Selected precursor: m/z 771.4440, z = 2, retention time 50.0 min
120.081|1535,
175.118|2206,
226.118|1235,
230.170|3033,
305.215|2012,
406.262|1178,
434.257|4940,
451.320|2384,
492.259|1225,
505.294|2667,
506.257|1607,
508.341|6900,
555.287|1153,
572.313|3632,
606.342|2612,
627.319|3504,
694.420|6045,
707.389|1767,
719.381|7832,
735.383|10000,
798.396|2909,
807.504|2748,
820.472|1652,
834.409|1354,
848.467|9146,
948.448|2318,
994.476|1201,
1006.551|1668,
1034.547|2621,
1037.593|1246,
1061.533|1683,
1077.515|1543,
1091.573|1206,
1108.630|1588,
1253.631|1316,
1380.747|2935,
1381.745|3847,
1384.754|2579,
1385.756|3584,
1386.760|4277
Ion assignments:
305.215,whole tag
406.262,a1
434.257,b1
451.320,y1
505.294,b2
508.341,y2
606.342,b3
694.420,y3
707.389,a4
735.383,b4
807.504,y4
820.472,a5
848.467,b5
1006.551,a6
1034.547,b6
1037.593,y6
1091.573,b7
1108.630,y7
Proposed peptides:
* (tmtpro)-EATELWGK(tmtpro) 99%
PTMs: a TMTpro tag on the N-terminus and a TMTpro tag on K8 | Elemental formula: C58[13C]14H114N12[15N]4O20 | Precursor error: -0.8 ppm | Bonds covered: 7 of 7 | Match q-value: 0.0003 | Protein: Retinoid-inducible serine carboxypeptidase (SCPEP1, Q9HB40) | Residues: 248-255 | Taxon: Homo sapiens
Likely interfering peptide: (tmtpro)-RYEEELEINDFPQTAR [z=3] - y1 175.118, y5 572.313, y6 719.381, y7 834.409, y8 948.448, y9 1061.533, b7 1253.631

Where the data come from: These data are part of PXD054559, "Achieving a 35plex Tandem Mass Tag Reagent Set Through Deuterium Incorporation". Biological source: Homo sapiens. Conditions of this sample: material: cells. Proteins were subjected to digestion with trypsin. Tandem mass spectra were obtained by HCD.